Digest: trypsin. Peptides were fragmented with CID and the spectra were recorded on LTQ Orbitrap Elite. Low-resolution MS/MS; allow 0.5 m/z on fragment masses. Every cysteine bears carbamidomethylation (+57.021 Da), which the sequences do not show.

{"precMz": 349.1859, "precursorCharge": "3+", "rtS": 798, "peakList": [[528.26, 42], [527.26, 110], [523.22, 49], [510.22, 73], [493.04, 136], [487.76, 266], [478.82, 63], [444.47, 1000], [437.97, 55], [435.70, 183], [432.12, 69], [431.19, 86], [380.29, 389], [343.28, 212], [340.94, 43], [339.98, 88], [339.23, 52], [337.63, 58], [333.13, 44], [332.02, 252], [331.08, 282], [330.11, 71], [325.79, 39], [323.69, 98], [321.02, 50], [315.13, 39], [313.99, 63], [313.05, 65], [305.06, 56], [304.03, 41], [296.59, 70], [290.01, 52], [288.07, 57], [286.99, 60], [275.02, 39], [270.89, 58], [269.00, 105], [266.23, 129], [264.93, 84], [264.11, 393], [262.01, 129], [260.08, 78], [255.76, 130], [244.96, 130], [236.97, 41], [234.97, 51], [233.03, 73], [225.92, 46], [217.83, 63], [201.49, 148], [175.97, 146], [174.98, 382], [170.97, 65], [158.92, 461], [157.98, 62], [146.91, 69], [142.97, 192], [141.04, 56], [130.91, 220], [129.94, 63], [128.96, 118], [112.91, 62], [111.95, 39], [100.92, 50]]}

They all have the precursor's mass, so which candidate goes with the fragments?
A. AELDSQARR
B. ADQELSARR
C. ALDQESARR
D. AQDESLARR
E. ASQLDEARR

ASQLDEARR, listed as E. Ion matches (b and y): 5 for A, 7 for B, 6 for C, 6 for D and 10 for E.

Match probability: 0.99
Interpreted peaks:
- y7 2+, 444.47
- b2, 158.92
- y6 2+, 380.29
- y1, 174.98
- y2, 331.08
- y8 2+, 487.76
- a2, 130.91
- prec-H2O 3+, 343.28
- y3 2+, 201.49
- y4 2+, 266.23
- b3-H2O, 269.00
- y5 2+, 323.69
- b3, 286.99